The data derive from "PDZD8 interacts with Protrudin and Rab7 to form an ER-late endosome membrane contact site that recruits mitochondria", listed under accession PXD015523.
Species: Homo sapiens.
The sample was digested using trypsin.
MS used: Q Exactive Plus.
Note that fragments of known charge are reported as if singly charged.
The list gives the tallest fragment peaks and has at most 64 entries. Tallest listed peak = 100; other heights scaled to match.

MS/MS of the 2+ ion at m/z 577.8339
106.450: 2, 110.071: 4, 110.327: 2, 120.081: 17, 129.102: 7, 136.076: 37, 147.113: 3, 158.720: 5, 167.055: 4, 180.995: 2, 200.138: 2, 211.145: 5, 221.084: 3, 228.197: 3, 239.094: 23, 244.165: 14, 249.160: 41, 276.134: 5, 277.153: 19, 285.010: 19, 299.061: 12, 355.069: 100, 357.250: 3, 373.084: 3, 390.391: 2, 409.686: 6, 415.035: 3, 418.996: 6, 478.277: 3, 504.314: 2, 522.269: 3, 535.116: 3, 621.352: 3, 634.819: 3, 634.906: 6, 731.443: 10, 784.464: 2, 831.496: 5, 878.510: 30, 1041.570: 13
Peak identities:
ion	m/z
y1	147.113
y2	244.165
y3	357.250
y4	504.314
y6	731.443
y7	878.510
y8	1041.570
b2	277.153
y1-H2O	129.102
a2	249.160
int LP	211.145
int FQ	276.134
int FQVF	522.269
F immonium	120.081
Y immonium	136.076
Plausible peptides:
#1 IYFQVFLPK - 99%
Calculated monoisotopic mass: 1153.6536 Da | Precursor error: -0.3 ppm | Bonds covered: 7 of 8 | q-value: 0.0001 | Organism: Homo sapiens | Precursor neutral mass: 1153.653 Da